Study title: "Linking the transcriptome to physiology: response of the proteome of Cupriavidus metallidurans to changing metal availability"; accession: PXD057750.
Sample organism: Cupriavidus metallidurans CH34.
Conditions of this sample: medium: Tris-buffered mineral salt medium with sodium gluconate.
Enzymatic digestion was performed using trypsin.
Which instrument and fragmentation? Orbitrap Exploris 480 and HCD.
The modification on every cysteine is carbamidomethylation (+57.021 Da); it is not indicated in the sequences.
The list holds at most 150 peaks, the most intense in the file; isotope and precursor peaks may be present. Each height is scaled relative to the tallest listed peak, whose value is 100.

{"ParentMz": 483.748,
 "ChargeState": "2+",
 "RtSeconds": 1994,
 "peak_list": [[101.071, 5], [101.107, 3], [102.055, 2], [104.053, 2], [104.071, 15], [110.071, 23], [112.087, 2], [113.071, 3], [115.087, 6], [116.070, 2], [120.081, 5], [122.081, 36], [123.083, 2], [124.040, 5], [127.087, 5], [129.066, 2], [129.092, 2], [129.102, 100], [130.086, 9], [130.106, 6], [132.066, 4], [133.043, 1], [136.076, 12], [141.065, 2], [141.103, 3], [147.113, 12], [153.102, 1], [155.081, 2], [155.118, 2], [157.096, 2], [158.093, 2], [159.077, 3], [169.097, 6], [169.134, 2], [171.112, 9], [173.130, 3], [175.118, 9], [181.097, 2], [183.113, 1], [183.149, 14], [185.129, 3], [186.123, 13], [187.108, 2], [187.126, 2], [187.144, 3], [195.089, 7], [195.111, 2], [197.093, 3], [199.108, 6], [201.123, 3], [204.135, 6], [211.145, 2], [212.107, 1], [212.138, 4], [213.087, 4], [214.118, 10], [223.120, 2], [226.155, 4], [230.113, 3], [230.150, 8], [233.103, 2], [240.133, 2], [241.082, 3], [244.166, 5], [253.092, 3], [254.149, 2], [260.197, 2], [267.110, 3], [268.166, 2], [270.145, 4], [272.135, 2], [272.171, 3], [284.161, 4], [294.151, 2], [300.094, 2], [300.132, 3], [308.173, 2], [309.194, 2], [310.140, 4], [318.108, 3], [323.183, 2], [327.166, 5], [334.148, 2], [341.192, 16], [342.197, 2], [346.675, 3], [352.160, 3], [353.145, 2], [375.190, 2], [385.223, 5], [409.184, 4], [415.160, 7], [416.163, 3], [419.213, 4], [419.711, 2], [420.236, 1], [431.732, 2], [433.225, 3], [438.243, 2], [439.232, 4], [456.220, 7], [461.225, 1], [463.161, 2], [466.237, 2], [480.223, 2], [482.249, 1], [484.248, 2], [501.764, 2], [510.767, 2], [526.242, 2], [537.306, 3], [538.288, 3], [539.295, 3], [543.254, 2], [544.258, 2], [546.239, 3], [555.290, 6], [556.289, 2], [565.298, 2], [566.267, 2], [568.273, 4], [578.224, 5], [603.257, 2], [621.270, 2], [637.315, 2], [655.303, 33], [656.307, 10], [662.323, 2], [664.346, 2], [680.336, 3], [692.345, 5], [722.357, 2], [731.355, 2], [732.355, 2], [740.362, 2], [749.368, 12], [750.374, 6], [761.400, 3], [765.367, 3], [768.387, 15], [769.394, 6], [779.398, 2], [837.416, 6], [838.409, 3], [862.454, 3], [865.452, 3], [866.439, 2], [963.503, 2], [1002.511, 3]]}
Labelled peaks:
m/z 175.118: y1
m/z 439.232: y3
m/z 568.273: y4
m/z 655.303: y5
m/z 768.387: y6
m/z 865.452: y7
m/z 433.225: y7^2+
m/z 199.108: b2
m/z 158.093: y1-NH3
m/z 181.097: b2-H2O
m/z 171.112: a2
m/z 102.055: immonium E
m/z 112.087: immonium R-NH3
m/z 136.076: immonium Y
m/z 656.307: y5 M+1
m/z 769.394: y6 M+1
Best match: TPISEYTR
Confidence in the match: 99%
PTMs: none
Molecular formula: C42H67N11O15
Calculated mass: 965.4818 Da
Share of listed intensity explained: 17%
Cleavages seen: 6 of 7
Protein: DNA gyrase subunit A (gyrA, Q1LQH7)
Residues: 779-786
Neutral mass: 965.481 Da